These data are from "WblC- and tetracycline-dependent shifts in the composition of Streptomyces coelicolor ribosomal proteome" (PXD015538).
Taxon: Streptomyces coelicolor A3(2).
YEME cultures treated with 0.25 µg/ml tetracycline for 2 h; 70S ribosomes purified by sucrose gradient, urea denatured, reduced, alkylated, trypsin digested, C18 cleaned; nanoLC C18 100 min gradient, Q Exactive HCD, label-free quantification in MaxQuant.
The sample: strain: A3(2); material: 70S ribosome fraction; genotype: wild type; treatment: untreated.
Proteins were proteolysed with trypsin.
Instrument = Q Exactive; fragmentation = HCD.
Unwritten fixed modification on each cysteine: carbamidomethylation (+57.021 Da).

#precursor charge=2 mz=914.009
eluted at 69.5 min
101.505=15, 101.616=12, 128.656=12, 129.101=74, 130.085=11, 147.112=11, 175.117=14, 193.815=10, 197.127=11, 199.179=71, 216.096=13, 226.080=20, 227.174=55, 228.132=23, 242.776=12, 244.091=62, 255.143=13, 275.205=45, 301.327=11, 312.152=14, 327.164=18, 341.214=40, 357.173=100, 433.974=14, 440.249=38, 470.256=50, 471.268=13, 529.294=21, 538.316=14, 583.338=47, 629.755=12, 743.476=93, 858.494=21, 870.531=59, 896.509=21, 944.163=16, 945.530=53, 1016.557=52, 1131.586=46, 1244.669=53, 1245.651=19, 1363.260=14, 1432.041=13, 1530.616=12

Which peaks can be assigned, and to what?
y1-H2O (129.101) | y1-NH3 (130.085) | y1 (147.112) | a2 (199.179) | int NE-CO (216.096) | int NE-H2O (226.080) | b2 (227.174) | int LN (228.132) | int NE (244.091) | y2 (275.205) | b3 (341.214) | int LNE (357.173) | b4 (470.256) | b5 (583.338) | y8 (743.476) | y9 (858.494) | y10 (945.530) | y11 (1016.557) | y12 (1131.586) | y13 (1244.669)

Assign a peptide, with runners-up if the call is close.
{"LLNELLDASN(+0.98)GLGAAVKK": "high"}

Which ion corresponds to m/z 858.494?
Peak m/z 858.494 -> y9: the last 9 residues (NGLGAAVKK), charge 1+.